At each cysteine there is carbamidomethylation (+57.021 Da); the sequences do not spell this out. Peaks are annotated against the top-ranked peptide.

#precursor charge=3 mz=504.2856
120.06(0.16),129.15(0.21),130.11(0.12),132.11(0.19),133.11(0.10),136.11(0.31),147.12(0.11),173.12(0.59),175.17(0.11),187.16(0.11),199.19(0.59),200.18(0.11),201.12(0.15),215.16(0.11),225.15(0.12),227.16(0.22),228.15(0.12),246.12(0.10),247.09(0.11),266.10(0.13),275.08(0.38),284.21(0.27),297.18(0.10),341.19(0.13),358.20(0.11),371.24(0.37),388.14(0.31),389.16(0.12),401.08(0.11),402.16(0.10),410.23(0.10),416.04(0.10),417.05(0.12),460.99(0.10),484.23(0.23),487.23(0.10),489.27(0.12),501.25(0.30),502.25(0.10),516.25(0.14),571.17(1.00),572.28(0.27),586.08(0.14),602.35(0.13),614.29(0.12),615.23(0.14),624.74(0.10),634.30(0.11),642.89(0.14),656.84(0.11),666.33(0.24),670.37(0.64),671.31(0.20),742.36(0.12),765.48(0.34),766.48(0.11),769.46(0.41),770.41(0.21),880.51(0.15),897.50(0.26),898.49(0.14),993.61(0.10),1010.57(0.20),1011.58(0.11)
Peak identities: 147.12 y_1, 284.21 y_2, 371.24 y_3, 484.23 y_4, 670.37 y_6, 769.46 y_7, 897.50 y_8, 1010.57 y_9, 586.08 y_10++, 642.89 y_11++, 227.16 b_2, 341.19 b_3, 501.25 b_4, 742.36 b_6, 266.10 y_2-H2O, 880.51 y_8-NH3, 993.61 y_9-NH3, 199.19 a_2, 571.17 y_5 or b_10++, 614.29 b_5 or b_11++, 502.25 b_4 M+1, 671.31 y_6 M+1, 770.41 y_7 M+1, 898.49 y_8 M+1, 1011.58 y_9 M+1
Candidate: ILNCLQVVSLSHK
Assignment confidence: 0.99
Modifications: only the fixed ones
Formula: C66H115N19O19S
Monoisotopic mass: 1509.8337 Da
Error: +0.8 ppm
Explained intensity: 51%
Backbone bonds with an ion: 10 of 12
Observed mass: 1509.835 Da
Order taken from the database: V8-S9

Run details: Derived from Plasmodium berghei anka. Sample details: strain: ANKA. Fragment masses are of low resolution, good to about 0.5 m/z.